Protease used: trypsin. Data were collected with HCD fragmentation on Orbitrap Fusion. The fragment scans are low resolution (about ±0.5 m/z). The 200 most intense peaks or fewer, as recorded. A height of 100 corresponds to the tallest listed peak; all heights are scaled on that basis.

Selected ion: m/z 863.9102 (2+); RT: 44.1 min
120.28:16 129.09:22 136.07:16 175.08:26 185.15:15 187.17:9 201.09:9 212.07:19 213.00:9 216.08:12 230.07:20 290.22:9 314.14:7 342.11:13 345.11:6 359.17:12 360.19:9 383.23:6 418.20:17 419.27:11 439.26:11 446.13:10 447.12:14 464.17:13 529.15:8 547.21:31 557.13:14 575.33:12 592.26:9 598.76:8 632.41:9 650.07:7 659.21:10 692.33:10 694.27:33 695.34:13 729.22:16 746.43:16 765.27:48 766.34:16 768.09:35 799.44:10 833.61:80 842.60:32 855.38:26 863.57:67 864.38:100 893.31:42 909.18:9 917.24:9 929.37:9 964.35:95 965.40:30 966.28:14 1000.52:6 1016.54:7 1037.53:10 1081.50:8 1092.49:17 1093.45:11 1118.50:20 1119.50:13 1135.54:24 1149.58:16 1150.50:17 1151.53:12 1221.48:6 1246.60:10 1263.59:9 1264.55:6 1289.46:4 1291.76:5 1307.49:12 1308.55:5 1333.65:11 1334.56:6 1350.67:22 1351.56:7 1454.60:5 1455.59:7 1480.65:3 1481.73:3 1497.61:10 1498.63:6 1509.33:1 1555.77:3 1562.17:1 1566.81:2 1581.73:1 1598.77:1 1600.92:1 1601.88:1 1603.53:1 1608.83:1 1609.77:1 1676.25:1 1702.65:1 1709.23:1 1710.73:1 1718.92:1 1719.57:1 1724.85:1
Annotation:
175.08: y1
290.22: y2
418.20: y3
547.21: y4
694.27: y5
765.27: y6
893.31: y7
964.35: y8
1135.54: y9
1263.59: y10
632.41: y10 2+
1350.67: y11
1497.61: y12
230.07: b2
464.17: b4
592.26: b5
529.15: y4-H2O
1118.50: y9-NH3
1246.60: y10-NH3
1333.65: y11-NH3
1480.65: y12-NH3
1581.73: y13-NH3
212.07: b2-H2O
359.17: b3-H2O
446.13: b4-H2O
447.12: b4-NH3
575.33: b5-NH3
746.43: b6-NH3
1016.54: b9-NH3
1291.76: b11-H2O
695.34: y5 iso1
766.34: y6 iso1
965.40: y8 iso1
1119.50: y9-NH3 iso1
1264.55: y10 iso1
1334.56: y11-NH3 iso1
1351.56: y11 iso1
1481.73: y12-NH3 iso1
1498.63: y12 iso1
Best match: QTFSQK(carb)AQAFEQDR (confidence 90%)
PTMs: carbamylation on K6
Molecular formula: C73H111N23O26
Precursor mass error: -0.7 ppm
Cleavages seen: 12 of 13
Residues whose order the peaks leave open: Q1-T2